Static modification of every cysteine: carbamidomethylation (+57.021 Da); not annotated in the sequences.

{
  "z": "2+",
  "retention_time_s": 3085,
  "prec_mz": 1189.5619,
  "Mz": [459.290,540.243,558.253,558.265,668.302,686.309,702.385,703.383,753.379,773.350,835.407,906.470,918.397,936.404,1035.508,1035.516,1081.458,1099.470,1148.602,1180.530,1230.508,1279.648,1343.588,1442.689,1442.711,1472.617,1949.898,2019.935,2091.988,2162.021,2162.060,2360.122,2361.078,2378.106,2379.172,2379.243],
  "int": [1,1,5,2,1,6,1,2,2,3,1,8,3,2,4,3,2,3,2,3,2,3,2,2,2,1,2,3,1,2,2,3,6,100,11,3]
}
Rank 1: TDAAAQQSYYMIEGFNEALQK
Reliability: 99%
PTMs: none
Intensity explained: 81%
Bonds covered: 12 of 20
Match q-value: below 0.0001
Organism: Chryseobacterium nematophagum
Peak labels: 459.290 y4, 540.243 b6-H2O, 558.253 b6, 668.302 b7-H2O, 686.309 b7, 702.385 y6, 773.350 b8, 906.470 y8, 918.397 b9-H2O, 936.404 b9, 1035.508 y9, 1081.458 b10-H2O, 1099.470 b10, 1148.602 y10, 1180.530 precursor-H2O 2+, 1230.508 b11, 1279.648 y11, 1343.588 b12, 1442.689 y12, 1472.617 b13, 2019.935 y17, 2162.021 y19, 2378.106 precursor

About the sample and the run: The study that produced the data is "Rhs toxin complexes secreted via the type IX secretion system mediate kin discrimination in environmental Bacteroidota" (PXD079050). The sample derives from Chryseobacterium nematophagum. Recorded for this sample: material: culture supernatant (secreted proteins); genotype: wild type; time: overnight culture; extract: TCA precipitation. The enzyme used for digestion was trypsin. Spectra were acquired on timsTOF HT.